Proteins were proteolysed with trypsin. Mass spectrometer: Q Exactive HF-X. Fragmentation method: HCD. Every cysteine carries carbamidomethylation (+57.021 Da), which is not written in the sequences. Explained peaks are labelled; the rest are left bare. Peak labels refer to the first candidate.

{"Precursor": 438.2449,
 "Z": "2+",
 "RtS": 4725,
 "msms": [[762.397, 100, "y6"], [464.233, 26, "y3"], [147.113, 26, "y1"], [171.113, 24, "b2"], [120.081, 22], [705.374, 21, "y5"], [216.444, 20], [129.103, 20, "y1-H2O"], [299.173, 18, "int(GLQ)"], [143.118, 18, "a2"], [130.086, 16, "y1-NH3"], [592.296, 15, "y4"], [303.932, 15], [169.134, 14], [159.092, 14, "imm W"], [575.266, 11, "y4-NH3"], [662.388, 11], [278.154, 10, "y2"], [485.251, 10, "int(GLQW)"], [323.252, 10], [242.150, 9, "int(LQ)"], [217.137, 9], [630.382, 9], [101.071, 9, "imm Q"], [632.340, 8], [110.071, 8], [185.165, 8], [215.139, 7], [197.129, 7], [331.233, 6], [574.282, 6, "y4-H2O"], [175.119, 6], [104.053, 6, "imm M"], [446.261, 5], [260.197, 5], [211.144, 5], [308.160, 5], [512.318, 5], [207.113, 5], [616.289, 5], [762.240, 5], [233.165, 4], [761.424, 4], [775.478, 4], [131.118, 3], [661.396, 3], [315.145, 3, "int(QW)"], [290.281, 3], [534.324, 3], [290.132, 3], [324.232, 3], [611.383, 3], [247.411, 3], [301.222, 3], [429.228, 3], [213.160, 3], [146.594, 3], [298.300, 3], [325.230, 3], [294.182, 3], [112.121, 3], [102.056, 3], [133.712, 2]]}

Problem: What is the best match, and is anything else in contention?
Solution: LGLQWMK
Match probability: 0.99